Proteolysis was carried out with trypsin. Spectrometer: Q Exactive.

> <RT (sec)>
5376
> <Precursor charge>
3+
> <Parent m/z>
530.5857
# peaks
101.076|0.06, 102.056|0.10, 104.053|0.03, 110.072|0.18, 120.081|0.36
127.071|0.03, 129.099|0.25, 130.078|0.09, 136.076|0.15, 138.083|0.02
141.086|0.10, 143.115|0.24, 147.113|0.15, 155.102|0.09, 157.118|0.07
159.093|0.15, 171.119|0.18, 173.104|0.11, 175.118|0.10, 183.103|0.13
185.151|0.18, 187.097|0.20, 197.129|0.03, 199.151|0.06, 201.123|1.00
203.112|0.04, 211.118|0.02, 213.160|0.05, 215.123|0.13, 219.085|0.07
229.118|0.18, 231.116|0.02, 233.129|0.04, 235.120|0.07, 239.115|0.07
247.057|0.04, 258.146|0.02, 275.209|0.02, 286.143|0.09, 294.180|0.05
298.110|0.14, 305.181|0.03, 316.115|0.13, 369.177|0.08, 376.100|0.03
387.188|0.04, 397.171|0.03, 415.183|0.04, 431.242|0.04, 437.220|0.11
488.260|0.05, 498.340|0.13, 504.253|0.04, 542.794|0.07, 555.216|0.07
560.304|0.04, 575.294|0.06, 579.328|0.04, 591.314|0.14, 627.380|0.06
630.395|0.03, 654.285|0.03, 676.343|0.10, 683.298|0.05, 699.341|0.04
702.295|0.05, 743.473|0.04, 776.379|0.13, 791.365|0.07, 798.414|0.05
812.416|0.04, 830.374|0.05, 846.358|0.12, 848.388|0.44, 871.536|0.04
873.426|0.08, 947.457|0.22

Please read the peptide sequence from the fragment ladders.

The precursor has m/z 530.5857 and charge 3+, which gives a neutral mass of 1588.735 Da.

The y ions, taken from the C-terminus, build up from water plus a proton (19.018):
y1 147.113: +128.095 = K
y2 294.180: +147.067 = F
y3 431.242: +137.062 = H
y4 488.260: +57.018 = G
y5 575.294: +87.034 = S
y6 676.343: +101.049 = T
y7 791.365: +115.022 = D
y8 848.388: +57.023 = G
y9 947.457: +99.069 = V
From the last y ion to the whole peptide (MH+): 642.29 = an unassigned stretch

That gives [gap 642.29]VGDTSGHFK; these steps do not settle the rest.

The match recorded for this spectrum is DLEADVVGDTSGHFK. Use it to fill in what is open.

DLEADV accounts for the 642.29 gap (calc. 642.286).
Total: 1588.737 Da calculated, 1588.735 Da from the precursor.

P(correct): 0.99
Peaks accounted for: y1+ 147.113, y2+ 294.180, y3+ 431.242, y4+ 488.260, y5+ 575.294, y6+ 676.343, y7+ 791.365, y8+ 848.388, y9+ 947.457, b2+ 229.118, y7-H2O++ 387.188, y8-H2O+ 830.374, a2+ 201.123, internal EAD 316.115, internal EADV 415.183, immonium E 102.056, immonium H 110.072, immonium F 120.081